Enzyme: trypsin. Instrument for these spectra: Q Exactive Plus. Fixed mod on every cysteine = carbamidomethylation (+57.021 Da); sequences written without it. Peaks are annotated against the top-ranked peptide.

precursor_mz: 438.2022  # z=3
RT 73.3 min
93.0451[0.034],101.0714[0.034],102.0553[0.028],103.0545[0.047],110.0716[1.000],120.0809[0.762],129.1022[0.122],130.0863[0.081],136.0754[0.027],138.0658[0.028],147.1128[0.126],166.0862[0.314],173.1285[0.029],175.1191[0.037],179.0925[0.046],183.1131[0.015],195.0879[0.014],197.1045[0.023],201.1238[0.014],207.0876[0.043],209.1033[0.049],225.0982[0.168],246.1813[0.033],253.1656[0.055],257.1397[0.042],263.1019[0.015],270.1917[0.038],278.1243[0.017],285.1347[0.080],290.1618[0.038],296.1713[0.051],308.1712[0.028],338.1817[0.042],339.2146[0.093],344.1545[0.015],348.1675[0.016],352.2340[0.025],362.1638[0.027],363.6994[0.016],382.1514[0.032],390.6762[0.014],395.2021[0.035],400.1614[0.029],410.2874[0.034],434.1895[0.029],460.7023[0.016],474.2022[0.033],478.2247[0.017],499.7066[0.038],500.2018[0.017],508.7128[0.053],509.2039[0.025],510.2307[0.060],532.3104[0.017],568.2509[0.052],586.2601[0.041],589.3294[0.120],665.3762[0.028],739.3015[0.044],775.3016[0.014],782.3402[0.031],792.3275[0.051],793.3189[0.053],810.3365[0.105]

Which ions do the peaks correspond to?
166.09 = y1+; 225.10 = b2+; 338.18 = b3+; 395.20 = b4+; 510.23 = b5+; 739.30 = b7+; 810.34 = b8+; 474.20 = b9++; 207.09 = b2-H2O+; 792.33 = b8-H2O+; 508.71 = b10-H2O++; 509.20 = b10-NH3++; 197.10 = a2+; 782.34 = a8+; 173.13 = SL-CO internal; 183.11 = SL-H2O internal; 201.12 = SL internal; 209.10 = AH internal; 110.07 = Imm-H; 120.08 = Imm-F

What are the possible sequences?
HSLGDNDAHSIF
Posterior probability: 99%

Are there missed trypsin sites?
Zero missed sites.

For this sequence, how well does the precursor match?
Error in ppm: +0.3 (calculated m/z 438.2021).

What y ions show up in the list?
y1.